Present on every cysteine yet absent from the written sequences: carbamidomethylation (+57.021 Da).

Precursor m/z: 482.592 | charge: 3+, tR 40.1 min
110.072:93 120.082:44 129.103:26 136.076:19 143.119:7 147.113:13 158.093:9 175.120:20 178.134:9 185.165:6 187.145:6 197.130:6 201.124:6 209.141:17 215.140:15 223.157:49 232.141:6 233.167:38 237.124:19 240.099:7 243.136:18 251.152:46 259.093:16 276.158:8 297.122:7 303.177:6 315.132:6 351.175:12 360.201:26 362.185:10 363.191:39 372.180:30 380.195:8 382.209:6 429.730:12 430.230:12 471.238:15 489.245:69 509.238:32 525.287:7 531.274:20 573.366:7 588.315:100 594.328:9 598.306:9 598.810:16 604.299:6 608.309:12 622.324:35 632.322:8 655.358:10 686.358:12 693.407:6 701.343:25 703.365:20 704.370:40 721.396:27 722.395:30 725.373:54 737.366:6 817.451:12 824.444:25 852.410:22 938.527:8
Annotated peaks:
m/z 175.120: y1 +R
m/z 232.141: y2 +G
m/z 360.201: y3 +Q
m/z 489.245: y4 +E
m/z 588.315: y5 +V
m/z 725.373: y6 +H
m/z 363.191: y6²⁺
m/z 824.444: y7 +V
m/z 598.306: y10²⁺ +EEI
m/z 251.152: b2 +HL
m/z 380.195: b3 +E
m/z 509.238: b4 +E
m/z 622.324: b5 +I
m/z 721.396: b6 +V
m/z 429.730: b7²⁺ +H
m/z 158.093: y1-NH3
m/z 471.238: y4-H2O
m/z 362.185: b3-H2O
m/z 598.810: b10-H2O²⁺
m/z 223.157: a2
m/z 594.328: a5
m/z 215.140: internal LE-CO
m/z 243.136: internal LE
m/z 259.093: internal EE
m/z 297.122: internal EQG-H2O
m/z 315.132: internal EQG
m/z 372.180: internal LEE
m/z 110.072: Imm-H
m/z 430.230: b7²⁺+i
Best match: HLEEIVHVEQGR
Confidence: 99%
Chemical formula: C62H100N20O20
Explained intensity: 62%
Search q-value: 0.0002
Organism: Homo sapiens

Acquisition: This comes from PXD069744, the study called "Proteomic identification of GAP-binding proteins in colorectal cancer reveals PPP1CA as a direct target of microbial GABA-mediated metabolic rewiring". Sample source (organism): Homo sapiens. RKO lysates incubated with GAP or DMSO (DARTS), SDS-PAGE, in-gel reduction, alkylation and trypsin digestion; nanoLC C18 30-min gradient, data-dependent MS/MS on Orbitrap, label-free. Conditions of this sample: strain: RKO; material: cell lysate; health: colorectal cancer; treatment: glyceraldehyde 3-phosphate. Protein digestion was performed with trypsin. Instrument: Orbitrap Fusion Lumos, HCD.